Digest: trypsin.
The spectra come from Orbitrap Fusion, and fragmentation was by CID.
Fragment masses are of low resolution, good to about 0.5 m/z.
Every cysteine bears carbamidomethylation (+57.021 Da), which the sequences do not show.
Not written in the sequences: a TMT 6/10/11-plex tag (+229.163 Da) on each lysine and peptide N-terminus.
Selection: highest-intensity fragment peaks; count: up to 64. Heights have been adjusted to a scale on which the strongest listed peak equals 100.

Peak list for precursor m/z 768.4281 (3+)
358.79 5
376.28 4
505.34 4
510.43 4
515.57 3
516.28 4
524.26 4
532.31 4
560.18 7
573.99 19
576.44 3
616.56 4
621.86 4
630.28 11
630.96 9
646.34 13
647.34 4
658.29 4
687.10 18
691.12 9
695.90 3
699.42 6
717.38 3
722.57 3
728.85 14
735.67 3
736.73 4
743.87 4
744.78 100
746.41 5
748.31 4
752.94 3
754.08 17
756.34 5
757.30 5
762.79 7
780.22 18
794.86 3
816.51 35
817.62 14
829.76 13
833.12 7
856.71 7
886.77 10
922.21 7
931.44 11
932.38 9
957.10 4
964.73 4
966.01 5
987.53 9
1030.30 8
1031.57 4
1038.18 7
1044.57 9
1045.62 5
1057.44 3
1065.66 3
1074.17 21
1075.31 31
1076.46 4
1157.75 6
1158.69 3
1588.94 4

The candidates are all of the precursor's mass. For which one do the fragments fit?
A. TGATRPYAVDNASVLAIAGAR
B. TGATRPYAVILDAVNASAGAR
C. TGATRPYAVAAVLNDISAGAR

B

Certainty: 0.99
Peak identities: y6 at 532.31 | y7 at 646.34 | y9 at 816.51 | y10 at 931.44 | y11 at 1044.57 | y12 at 1157.75 | y20++ at 987.53 | b5++ at 358.79 | b8++ at 524.26 | b9++ at 573.99 | b10++ at 630.28 | b11++ at 687.10 | b12++ at 744.78 | b13++ at 780.22 | b14++ at 829.76 | b15++ at 886.77 | b16++ at 922.21 | b5-NH3 at 699.42 | y7 iso1 at 647.34 | y9 iso1 at 817.62 | y11 iso1 at 1045.62 | y12 iso1 at 1158.69